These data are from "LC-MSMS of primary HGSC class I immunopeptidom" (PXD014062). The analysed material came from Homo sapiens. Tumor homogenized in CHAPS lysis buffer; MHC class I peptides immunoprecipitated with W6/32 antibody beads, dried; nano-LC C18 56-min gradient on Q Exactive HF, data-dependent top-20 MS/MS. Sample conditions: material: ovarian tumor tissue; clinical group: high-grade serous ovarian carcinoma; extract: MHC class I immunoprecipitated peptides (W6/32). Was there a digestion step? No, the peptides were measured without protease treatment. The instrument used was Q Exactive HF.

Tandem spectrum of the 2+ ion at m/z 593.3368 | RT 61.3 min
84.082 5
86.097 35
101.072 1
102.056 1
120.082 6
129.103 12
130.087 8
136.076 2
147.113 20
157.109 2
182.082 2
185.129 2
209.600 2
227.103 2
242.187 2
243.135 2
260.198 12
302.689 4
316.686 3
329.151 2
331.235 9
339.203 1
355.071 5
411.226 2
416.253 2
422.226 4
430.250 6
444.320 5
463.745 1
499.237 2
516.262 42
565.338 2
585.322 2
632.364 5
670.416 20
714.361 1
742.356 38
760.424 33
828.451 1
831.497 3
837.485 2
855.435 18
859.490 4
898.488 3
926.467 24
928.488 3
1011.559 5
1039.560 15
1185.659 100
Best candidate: RIMDPEIALK
Conf.: 99%
Calculated mass: 1184.6587 Da | Precursor error: +0.3 ppm | Intensity explained: 53% | Order not shown by the fragments: R1-D4, P5-E6
Assignments:
84.082 5 imm. K-17
86.097 35 imm. L/I
101.072 1 ?
102.056 1 imm. E
120.082 6 ?
129.103 12 y1-18
130.087 8 y1-17
136.076 2 ?
147.113 20 y1
157.109 2 ?
182.082 2 ?
185.129 2 internal IA
209.600 2 ?
227.103 2 internal PE
242.187 2 y2-18
243.135 2 internal EI
260.198 12 y2
302.689 4 ?
316.686 3 ?
329.151 2 ?
331.235 9 y3
339.203 1 ?
355.071 5 ?
411.226 2 internal PEIA
416.253 2 ?
422.226 4 ?
430.250 6 ?
444.320 5 y4
463.745 1 b8(2+)
499.237 2 b4-17
516.262 42 b4
565.338 2 ?
585.322 2 ?
632.364 5 ?
670.416 20 y6
714.361 1 a6
742.356 38 b6
760.424 33 ?
828.451 1 ?
831.497 3 ?
837.485 2 ?
855.435 18 b7
859.490 4 ?
898.488 3 ?
926.467 24 ?
928.488 3 ?
1011.559 5 y9-18
1039.560 15 b9
1185.659 100 ?
Probable co-eluting peptide: RQHPIQVFY, charge 2, m/z 594.32; its peaks: y1 182.082, y2 329.151, b3 422.226, b5 632.364, b6 760.424, b7 859.490